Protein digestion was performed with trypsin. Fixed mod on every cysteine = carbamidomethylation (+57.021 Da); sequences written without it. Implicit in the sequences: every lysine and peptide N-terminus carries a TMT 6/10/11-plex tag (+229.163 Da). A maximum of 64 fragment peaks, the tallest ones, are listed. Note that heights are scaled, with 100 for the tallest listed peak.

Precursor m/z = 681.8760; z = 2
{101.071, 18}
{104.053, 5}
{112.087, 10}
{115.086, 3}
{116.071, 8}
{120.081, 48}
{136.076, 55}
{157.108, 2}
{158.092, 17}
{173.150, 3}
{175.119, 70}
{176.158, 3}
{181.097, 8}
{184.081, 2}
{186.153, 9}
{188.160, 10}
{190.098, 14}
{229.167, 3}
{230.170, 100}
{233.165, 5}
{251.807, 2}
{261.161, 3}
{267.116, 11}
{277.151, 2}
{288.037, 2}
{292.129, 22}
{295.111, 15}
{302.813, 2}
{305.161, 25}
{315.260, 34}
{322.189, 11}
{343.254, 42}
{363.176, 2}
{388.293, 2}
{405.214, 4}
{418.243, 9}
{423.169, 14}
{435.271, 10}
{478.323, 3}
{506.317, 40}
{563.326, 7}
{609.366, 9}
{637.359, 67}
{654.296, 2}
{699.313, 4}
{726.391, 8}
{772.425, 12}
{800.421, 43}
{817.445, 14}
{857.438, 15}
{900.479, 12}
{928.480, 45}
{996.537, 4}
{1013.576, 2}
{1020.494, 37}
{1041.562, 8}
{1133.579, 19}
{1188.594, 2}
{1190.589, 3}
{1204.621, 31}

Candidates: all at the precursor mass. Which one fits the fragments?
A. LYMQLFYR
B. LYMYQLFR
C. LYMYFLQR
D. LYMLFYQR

Candidate B.

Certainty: near certain, 99%
Annotation:
101.071  imm(Q)
104.053  imm(M)
112.087  imm(R-NH3)
120.081  imm(F)
136.076  imm(Y)
157.108  y1-H2O
158.092  y1-NH3
175.119  y1
230.170  cleaved tag
233.165  int(LF-CO)
261.161  int(LF)
267.116  int(YM-CO)
292.129  int(YQ)
295.111  int(YM)
305.161  y2-NH3
315.260  a1
322.189  y2
343.254  b1
405.214  int(YQL)
418.243  y3-NH3
423.169  int(MYQ)
435.271  y3
478.323  a2
506.317  b2
563.326  y4
609.366  a3
637.359  b3
726.391  y5
772.425  a4
800.421  b4
857.438  y6
900.479  a5
928.480  b5
1020.494  y7
1041.562  b6